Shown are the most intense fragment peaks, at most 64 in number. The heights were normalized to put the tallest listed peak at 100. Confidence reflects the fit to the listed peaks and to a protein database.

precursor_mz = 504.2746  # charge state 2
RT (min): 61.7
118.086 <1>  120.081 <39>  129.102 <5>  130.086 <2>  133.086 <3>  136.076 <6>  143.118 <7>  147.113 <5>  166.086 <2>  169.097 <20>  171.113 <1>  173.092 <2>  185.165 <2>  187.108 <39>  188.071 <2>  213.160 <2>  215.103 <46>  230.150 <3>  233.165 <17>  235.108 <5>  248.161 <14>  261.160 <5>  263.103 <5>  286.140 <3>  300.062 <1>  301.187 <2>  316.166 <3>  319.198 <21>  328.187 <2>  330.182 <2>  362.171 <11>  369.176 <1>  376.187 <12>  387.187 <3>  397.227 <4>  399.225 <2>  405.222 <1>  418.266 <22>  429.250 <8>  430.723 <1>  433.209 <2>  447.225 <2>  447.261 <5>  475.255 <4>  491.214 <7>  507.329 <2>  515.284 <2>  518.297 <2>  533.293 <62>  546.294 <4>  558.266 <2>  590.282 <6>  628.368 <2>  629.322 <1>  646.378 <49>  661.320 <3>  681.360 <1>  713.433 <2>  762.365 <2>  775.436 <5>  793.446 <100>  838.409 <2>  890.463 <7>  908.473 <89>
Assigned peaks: 120.081 is imm F, 129.102 is y1-H2O, 130.086 is y1-NH3, 143.118 is int(VA-CO), 147.113 is y1, 171.113 is int(VA), 173.092 is int(AT), 187.108 is a2, 215.103 is b2, 230.150 is y2-H2O, 233.165 is int(FI-CO), 235.108 is int(DF-CO), 248.161 is y2, 261.160 is int(FI), 263.103 is int(DF), 286.140 is int(DVA), 301.187 is y3-H2O, 319.198 is y3, 328.187 is int(IDV), 362.171 is b3, 376.187 is int(DFI), 387.187 is int(DVAT), 397.227 is y7++, 399.225 is int(IDVA), 418.266 is y4, 447.261 is a4, 475.255 is b4, 491.214 is int(DFID), 515.284 is y5-H2O, 533.293 is y5, 590.282 is b5, 628.368 is y6-H2O, 646.378 is y6, 775.436 is y7-H2O, 793.446 is y7, 890.463 is y8-H2O, 908.473 is y8
Potential peptides: {"VDFIDVATK": "99%"}
Formula: C46H74N10O15; Calculated mass: 1006.5335 Da; Error: +1.1 ppm; Explained intensity: 88%; Cleavages seen: 8 of 8; Protein's organism: Homo sapiens; Order taken from the database: none

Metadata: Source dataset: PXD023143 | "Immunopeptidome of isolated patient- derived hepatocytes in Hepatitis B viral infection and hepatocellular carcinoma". The biological material was derived from Homo sapiens. No protease digestion was performed before the peptides were measured. Fragmentation by HCD; spectra measured on Orbitrap Fusion Lumos.